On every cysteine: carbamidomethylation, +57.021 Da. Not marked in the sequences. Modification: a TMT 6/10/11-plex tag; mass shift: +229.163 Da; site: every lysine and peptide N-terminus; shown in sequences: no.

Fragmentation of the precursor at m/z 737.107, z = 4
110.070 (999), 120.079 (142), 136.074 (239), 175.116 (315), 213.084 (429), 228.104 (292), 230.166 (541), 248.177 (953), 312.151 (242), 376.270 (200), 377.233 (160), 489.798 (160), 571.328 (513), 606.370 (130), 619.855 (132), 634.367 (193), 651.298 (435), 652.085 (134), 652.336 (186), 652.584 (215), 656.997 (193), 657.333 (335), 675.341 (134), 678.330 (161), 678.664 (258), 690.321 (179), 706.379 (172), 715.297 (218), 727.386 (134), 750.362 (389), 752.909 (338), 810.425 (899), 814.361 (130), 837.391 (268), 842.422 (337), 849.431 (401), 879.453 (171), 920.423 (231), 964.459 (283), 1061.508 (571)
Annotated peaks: 175.116 y1 +R | 715.297 y5 | 814.361 y6 +V | 377.233 b1 +F | 634.367 b4 +LGS | 842.422 b11²⁺ | 678.330 b14³⁺ +HPD | 651.298 y5-CH4SO | 750.362 y6-CH4SO | 849.431 y7-CH4SO | 964.459 y8-CH4SO | 1061.508 y9-CH4SO | 606.370 a4 | 312.151 internal PDV | 675.341 internal KSDD | 110.070 imm. H | 120.079 imm. F | 136.074 imm. Y | 230.166 cleaved tag | 678.664 b14³⁺+i
Candidate: FLGSM[+15.9949]EVKSDDHPDVVYETM[+15.9949]R
Estimated probability: 90%
Mods: oxidation on M5 and oxidation on M20; Elemental formula: C122[13C]8H203N29[15N]2O42S2; Theoretical neutral mass: 2944.4352 Da; Backbone bonds with an ion: 7 of 20; Taxon: Mus musculus; Precursor neutral mass: 2944.399 Da; Residues the ladder does not order: L2-S4, M5-D11, H12-D14, Y17-M20

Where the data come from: The origin of the sample is Mus musculus. The protease here was trypsin. Fragment spectra were generated by HCD and measured on Orbitrap Exploris 240.